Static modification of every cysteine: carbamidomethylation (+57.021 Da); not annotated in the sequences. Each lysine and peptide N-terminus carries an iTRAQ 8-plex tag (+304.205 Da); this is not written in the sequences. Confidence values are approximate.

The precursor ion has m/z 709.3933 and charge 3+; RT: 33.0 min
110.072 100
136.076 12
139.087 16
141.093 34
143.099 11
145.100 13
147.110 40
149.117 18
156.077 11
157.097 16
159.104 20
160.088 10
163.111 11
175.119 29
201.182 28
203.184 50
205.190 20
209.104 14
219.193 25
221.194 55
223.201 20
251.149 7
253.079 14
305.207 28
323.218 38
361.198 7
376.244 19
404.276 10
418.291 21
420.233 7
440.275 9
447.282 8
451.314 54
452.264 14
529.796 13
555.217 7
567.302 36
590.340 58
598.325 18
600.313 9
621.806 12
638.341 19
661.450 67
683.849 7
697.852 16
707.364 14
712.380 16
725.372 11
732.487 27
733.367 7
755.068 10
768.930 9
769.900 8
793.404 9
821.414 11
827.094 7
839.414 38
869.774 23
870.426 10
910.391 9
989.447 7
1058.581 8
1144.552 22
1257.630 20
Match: LGDPNNNDLHAPIK
Confidence in the match: secure, 99%
Close rivals: n/a
Modified residues: only the fixed ones; Molecular formula: C79[13C]14H152N26[15N]2O28; Monoisotopic mass: 2125.1741 Da; Residues whose order the peaks leave open: G2-D3, P4-D8, P12-I13
Ions assigned: {"imm(H)": 110.072, "y3": 661.450, "b3": 590.340, "y1": 451.314, "y4": 732.487, "b8": 1144.552, "b1": 418.291, "b9": 1257.630, "b10++": 697.852, "y11++": 768.930, "b11++": 733.367}

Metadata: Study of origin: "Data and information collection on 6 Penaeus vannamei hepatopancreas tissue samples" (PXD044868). The sample was taken from Penaeus vannamei. The sample: material: hepatopancreas; treatment: white spot syndrome virus infection; time: 12 h post infection. Proteolysis was carried out with trypsin. What were the spectra measured on? Q Exactive HF.